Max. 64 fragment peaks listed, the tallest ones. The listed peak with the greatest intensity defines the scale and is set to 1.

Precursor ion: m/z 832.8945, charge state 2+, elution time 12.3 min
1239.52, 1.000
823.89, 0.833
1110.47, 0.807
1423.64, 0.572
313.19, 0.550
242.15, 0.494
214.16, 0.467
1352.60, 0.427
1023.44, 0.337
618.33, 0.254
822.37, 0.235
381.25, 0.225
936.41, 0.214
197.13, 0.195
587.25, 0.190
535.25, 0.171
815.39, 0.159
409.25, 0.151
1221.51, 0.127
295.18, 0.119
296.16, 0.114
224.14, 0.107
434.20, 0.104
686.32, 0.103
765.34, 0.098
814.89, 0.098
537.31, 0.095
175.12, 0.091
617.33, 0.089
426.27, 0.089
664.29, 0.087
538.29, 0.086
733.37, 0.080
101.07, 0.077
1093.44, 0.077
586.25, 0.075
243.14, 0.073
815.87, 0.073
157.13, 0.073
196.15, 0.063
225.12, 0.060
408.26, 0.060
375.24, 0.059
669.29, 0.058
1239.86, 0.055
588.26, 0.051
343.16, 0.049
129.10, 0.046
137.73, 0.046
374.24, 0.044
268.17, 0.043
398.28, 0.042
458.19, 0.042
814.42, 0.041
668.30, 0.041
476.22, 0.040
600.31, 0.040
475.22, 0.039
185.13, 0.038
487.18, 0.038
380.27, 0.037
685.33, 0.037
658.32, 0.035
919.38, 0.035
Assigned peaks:
- y1, 175.12
- y4, 434.20
- y5, 535.25
- y6, 664.29
- y7, 765.34
- y8, 822.37
- y9, 936.41
- y10, 1023.44
- y11, 1110.47
- y12, 1239.52
- y13, 1352.60
- y14, 1423.64
- b2, 242.15
- b3, 313.19
- b4, 426.27
- y9-NH3, 919.38
- y11-NH3, 1093.44
- y12-H2O, 1221.51
- y13-NH3++, 668.30
- b2-H2O, 224.14
- b2-NH3, 225.12
- b3-H2O, 295.18
- b3-NH3, 296.16
- b4-H2O, 408.26
- b4-NH3, 409.25
- b5-H2O, 537.31
- b5-NH3, 538.29
- a1, 101.07
- a2, 214.16
- a4, 398.28
- precursor-H2O++, 823.89
- internal LA-CO, 157.13
- internal LA, 185.13
- internal IE, 243.14
Call: QLAIESSNGTETGSDR
Certainty: firm
Mods: none | Cleavages seen: 12 of 15 | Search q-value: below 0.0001 | Protein: Flagellin (DEACI_2053, A0A8S0Y4S5) | Position in protein: 94-109 | Neutral mass: 1663.774 Da | Residues the ladder does not order: Q1-L2, G13-D15

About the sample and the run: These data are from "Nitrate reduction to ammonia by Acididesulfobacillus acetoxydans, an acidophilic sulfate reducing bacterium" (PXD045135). The biological material was derived from Acididesulfobacillus acetoxydans. Sample conditions: strain: DSM 29876; material: cells; medium: anoxic basal medium with glycerol and yeast extract; time: mid-exponential phase; treatment: nitrate as electron acceptor (20 mM nitrate). Proteins were subjected to digestion with trypsin. Setup: Orbitrap Exploris 480, HCD.